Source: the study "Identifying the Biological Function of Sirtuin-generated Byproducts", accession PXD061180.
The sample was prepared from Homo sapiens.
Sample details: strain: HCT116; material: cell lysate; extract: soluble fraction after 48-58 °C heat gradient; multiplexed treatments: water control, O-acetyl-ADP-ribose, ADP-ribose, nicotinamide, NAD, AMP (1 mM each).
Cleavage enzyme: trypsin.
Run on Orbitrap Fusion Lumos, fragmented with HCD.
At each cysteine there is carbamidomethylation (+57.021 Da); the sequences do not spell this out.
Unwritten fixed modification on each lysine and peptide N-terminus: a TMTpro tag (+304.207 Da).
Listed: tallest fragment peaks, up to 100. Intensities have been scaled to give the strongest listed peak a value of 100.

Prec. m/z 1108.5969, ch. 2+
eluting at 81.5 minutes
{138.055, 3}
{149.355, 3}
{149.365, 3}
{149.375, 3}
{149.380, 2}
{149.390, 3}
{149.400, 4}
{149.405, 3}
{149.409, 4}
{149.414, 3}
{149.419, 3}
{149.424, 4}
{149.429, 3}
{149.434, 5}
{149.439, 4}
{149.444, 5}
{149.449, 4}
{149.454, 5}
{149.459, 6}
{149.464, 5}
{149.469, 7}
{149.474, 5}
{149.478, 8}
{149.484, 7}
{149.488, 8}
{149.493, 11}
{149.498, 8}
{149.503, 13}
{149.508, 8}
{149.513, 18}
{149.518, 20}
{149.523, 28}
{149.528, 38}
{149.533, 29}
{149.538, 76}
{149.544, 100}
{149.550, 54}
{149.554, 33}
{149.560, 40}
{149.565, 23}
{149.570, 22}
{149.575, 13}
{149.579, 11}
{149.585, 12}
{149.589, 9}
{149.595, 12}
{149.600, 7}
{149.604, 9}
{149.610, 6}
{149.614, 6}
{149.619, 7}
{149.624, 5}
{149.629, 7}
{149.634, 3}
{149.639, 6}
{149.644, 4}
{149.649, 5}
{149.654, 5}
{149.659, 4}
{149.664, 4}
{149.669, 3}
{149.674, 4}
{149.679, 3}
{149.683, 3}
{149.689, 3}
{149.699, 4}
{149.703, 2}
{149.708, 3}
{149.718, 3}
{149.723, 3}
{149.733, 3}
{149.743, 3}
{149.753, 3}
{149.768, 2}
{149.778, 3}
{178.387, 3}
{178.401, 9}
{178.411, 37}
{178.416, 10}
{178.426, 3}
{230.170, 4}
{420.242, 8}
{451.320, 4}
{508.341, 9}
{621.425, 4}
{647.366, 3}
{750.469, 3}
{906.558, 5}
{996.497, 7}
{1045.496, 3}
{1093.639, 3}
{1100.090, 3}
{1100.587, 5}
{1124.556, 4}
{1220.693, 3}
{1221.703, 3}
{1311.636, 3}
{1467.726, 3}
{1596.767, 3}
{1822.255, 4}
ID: DINSFDQWGVELGK
Assignment confidence: 0.85
PTMs: only the fixed ones | Calculated mass: 2215.1770 Da | Bond coverage: 9 of 13 | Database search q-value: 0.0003 | Protein: Glucose-6-phosphate isomerase (GPI, P06744) | Location: 506-519 | Species: Homo sapiens | Precursor neutral mass: 2215.179 Da | Order not fixed by the main ion series: I2-N3, S4-D6, G9-V10
Annotation: [(451.32, "y1"), (508.34, "y2"), (621.43, "y3"), (750.47, "y4"), (906.56, "y6"), (1220.69, "y8"), (420.24, "b1"), (647.37, "b3"), (996.50, "b6"), (1124.56, "b7"), (1100.09, "p-NH3++"), (1100.59, "p-NH3++ iso1"), (1221.70, "y8 iso1")]